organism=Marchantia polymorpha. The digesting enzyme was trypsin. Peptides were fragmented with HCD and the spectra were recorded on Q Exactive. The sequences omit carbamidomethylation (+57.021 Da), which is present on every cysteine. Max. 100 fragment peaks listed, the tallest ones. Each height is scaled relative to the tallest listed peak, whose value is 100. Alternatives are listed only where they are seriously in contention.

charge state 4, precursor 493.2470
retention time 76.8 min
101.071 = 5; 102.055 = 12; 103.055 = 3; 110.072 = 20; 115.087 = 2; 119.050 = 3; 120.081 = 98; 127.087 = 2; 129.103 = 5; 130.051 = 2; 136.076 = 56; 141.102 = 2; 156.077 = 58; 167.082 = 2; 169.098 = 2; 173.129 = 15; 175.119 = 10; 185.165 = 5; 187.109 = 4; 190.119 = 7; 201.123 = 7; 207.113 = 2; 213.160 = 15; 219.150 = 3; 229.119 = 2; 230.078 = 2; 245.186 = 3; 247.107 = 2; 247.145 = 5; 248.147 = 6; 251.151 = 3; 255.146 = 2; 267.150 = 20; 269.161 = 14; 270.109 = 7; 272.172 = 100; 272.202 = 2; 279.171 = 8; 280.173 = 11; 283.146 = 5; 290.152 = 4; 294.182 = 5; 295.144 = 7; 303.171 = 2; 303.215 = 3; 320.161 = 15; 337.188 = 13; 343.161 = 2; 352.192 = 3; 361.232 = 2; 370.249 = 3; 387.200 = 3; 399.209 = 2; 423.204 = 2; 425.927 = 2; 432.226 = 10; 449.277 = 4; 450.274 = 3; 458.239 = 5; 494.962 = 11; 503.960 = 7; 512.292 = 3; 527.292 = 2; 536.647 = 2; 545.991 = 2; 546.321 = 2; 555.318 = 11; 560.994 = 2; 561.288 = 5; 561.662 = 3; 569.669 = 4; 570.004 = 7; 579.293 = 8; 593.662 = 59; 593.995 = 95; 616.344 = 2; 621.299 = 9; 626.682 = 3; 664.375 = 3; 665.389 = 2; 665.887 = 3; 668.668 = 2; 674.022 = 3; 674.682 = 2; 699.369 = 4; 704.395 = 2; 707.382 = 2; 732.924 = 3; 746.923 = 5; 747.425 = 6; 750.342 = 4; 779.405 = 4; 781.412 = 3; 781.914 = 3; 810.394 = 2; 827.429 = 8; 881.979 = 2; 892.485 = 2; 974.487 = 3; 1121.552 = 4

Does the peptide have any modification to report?
No, there is none to report.

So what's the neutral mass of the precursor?
1968.959 Da, the result of (m/z minus 1.00728) times 4.

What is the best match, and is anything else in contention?
FFQKIDINDVEYADPR (prob. 99%)

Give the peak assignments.
175.119 -> y1, 272.172 -> y2, 387.200 -> y3, 458.239 -> y4, 621.299 -> y5, 750.342 -> y6, 295.144 -> b2, 423.204 -> b3, 664.375 -> b5, 779.405 -> b6, 892.485 -> b7, 1121.552 -> b9, 561.288 -> b9++, 255.146 -> y2-NH3, 267.150 -> a2, 343.161 -> internal-DIN, 101.071 -> Imm-Q, 102.055 -> Imm-E, 120.081 -> Imm-F, 136.076 -> Imm-Y

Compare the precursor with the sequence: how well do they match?
The expected m/z is 493.2468, making the error +0.4 ppm.

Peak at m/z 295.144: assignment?
m/z 295.144 is identified as b2, representing the first 2 residues (FF), charge 1+.

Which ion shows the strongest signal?
For m/z 272.172, the assignment is y2: the last 2 residues (PR), charge 1+.

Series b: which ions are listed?
b2, b3, b5, b6, b7 and b9.